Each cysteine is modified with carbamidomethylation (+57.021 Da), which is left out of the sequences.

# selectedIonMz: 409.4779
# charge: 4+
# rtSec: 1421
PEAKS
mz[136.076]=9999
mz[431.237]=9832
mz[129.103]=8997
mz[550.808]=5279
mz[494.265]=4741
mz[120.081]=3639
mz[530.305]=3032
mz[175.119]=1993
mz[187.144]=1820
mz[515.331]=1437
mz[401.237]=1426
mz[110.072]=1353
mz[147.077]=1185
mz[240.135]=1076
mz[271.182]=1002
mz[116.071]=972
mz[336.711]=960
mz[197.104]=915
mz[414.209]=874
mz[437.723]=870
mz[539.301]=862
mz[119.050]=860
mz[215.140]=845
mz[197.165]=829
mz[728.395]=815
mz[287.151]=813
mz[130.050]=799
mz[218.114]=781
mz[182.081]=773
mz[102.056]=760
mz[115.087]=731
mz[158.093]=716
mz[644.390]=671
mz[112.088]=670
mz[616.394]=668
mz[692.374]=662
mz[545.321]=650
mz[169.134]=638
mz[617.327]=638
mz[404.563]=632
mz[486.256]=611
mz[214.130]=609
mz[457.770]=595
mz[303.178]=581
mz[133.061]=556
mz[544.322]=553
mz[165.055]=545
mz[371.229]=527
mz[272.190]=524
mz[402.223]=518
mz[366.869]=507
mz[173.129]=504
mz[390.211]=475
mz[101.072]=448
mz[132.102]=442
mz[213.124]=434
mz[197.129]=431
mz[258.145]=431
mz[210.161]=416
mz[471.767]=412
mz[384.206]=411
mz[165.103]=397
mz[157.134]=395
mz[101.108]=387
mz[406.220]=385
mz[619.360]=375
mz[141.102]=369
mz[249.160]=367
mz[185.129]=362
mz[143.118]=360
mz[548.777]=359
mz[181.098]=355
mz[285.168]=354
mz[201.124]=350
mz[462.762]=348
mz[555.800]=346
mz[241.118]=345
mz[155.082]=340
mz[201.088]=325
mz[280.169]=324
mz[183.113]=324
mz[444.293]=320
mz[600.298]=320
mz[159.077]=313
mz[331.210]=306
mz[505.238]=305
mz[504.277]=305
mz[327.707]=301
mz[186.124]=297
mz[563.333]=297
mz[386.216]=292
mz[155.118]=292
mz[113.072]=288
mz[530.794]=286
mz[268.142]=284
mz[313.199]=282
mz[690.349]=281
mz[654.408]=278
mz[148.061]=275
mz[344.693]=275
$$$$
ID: KELDGGKTLYVGRAQ
Probability: 0.99
Formula: C71H119N21O23
Calculated monoisotopic mass: 1633.8788 Da
Intensity explained: 36%
Backbone bonds with an ion: 10 of 14
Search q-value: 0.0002
Observed mass: 1633.882 Da
Explained peaks:
- 101.072: immonium Q
- 101.108: a1
- 102.056: immonium E
- 112.088: immonium R-NH3
- 130.050: y1-NH3
- 136.076: immonium Y
- 147.077: y1
- 201.088: y2-NH3
- 218.114: y2
- 240.135: b2-H2O
- 241.118: b2-NH3
- 258.145: b2
- 285.168: int. GRA
- 313.199: int. VGR
- 371.229: b3
- 402.223: b11+++
- 406.220: b8-H2O++
- 414.209: y4-NH3
- 431.237: y4
- 462.762: b9-H2O++
- 471.767: b9++
- 486.256: b4
- 530.305: y5
- 600.298: b6
- 728.395: b7

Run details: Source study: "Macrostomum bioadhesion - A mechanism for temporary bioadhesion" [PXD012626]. Sample species: Macrostomum lignano. Sample details: strain: DV1; material: tail tissue; extract: deglycosylated. Cleavage enzyme: Lys-N. Run on Q Exactive, fragmented with HCD.